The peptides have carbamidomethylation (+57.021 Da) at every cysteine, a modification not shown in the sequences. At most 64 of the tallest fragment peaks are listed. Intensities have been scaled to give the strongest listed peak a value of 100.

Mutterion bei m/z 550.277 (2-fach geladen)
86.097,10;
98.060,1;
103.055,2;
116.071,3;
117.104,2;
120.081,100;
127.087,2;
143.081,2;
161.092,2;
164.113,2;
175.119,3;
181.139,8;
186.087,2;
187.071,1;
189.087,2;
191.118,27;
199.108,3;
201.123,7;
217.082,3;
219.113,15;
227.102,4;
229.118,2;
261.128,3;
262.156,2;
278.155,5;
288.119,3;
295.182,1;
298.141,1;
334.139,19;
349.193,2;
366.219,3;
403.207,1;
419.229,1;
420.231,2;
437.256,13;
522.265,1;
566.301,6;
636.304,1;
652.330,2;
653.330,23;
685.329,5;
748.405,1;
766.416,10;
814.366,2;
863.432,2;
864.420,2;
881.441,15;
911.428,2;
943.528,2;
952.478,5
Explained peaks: 120.081 immonium F | 191.118 a2+ | 653.330 y6+ | 334.139 b3+ | 219.113 b2+ | 881.441 y8+ | 437.256 y4+ | 766.416 y7+ | 86.097 immonium L/I | 181.139 y1+ | 201.123 internal LS | 566.301 y5+ | 278.155 y2-NH3+ | 952.478 y9+ | 366.219 y3+ | 288.119 internal SEA | 217.082 internal SE | 229.118 internal DL | 164.113 y1-NH3+ | 189.087 internal SE-CO | 143.081 internal AA | 864.420 y8-NH3+ | 863.432 y8-H2O+ | 349.193 y3-NH3+ | 420.231 y4-NH3+ | 186.087 internal AN | 748.405 y7-H2O+ | 295.182 y2+ | 636.304 y6-NH3+ | 187.071 internal AD
Peptide candidates:
1. FADLSEAANR[Label:13C(6)] - 0.99
Mods: a heavy SILAC label on R10 | Calculated monoisotopic mass: 1098.5401 Da | Matched intensity: 87% | Bonds covered: 9 of 9 | Protein: Vimentin (VIM, P08670) | Order not fixed by the main ion series: none

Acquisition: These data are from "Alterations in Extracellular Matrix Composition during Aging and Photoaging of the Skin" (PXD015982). The material is from Homo sapiens. Conditions of this sample: material: skin, hip; extract: cellular fraction (NaCl/CHAPS). The protease used was trypsin. Measurements were performed with LTQ Orbitrap Velos as the instrument.